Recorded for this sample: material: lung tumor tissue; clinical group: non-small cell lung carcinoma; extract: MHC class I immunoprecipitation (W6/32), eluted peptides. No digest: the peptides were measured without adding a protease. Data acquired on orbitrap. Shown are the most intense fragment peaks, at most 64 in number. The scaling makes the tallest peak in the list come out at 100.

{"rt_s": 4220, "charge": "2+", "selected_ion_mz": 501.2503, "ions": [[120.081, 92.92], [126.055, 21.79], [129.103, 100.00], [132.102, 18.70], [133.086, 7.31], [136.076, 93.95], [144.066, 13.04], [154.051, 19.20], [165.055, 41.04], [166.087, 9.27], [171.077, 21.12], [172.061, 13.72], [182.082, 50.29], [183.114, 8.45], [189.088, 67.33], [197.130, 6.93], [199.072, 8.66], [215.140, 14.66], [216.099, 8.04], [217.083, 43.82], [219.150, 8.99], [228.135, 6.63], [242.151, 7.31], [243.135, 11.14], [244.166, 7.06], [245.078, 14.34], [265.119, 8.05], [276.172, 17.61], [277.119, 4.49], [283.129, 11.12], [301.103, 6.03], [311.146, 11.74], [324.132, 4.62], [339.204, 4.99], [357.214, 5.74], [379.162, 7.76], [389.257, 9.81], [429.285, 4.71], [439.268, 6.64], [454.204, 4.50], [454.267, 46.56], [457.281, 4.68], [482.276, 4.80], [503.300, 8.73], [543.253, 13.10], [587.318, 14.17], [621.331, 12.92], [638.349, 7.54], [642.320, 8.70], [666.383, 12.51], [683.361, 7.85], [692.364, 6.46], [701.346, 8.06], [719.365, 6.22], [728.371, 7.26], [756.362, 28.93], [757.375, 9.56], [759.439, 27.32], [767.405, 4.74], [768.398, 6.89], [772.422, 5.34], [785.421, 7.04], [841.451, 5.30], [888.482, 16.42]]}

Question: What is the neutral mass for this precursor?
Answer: Neutral mass = 2 × (m/z − 1.00728) = 1000.486 Da.

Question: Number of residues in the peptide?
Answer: Residues: 8.

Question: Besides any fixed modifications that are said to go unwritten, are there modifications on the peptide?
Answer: The answer is no.

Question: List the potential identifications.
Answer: SEFKLNTY
Conf.: 95%
Alternatives: none found

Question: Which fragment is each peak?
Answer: 136.076 [Y immonium], 120.081 [F immonium], 189.088 [a(2)], 182.082 [y(1)], 217.083 [b(2)], 276.172 [int(FK)], 587.318 [b(5)-H2O], 621.331 [y(5)-NH3], 283.129 [y(2)], 389.257 [int(FKL)], 503.300 [int(FKLN)], 199.072 [b(2)-H2O], 265.119 [y(2)-H2O], 216.099 [int(NT)], 379.162 [y(3)-H2O], 638.349 [y(5)], 785.421 [y(6)], 768.398 [y(6)-NH3], 228.135 [int(LN)], 767.405 [y(6)-H2O], 457.281 [int(KLNT)], 277.119 [int(EF)]

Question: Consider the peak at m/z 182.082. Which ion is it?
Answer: The ion at m/z 182.082 is y(1), corresponding to the last residue (Y), charge 1+.

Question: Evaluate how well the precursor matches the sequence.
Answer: The calculated m/z comes out at 501.2506, for an error of -0.5 ppm.